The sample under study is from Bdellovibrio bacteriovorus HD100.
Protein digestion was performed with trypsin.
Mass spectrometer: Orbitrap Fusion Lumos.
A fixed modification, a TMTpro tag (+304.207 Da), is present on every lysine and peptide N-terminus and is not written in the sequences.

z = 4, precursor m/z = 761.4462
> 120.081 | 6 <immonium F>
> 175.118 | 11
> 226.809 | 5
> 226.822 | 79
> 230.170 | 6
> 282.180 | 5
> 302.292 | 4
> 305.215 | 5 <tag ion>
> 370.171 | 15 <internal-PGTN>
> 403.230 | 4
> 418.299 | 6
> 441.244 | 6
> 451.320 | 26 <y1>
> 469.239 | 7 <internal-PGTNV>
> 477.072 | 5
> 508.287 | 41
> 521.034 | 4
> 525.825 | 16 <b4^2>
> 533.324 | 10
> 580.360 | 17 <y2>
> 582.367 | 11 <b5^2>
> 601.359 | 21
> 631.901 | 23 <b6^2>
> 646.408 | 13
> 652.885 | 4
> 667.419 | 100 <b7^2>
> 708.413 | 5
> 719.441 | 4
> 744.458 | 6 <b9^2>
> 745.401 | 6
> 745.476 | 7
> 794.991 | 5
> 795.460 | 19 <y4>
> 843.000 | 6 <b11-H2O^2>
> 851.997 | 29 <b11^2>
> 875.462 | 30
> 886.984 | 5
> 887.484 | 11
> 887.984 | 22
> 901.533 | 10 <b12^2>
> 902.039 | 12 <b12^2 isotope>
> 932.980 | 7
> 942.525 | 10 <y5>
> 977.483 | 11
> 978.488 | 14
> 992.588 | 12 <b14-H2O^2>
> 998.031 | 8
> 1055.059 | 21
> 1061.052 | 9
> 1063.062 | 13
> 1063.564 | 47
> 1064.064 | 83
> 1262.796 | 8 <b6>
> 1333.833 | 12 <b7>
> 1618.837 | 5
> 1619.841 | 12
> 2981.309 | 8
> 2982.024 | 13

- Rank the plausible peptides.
  TKPDIVAPGTNVLSVFSQEK
Estimated probability: 0.99
Further peaks fit a co-eluting peptide: LDLVQFQRPAWDGYLR, charge 3, m/z 761.08; its peaks: y1 (175.118), y4 (508.287), b2 (533.324), b3 (646.408), b4 (745.476), y8 (977.483)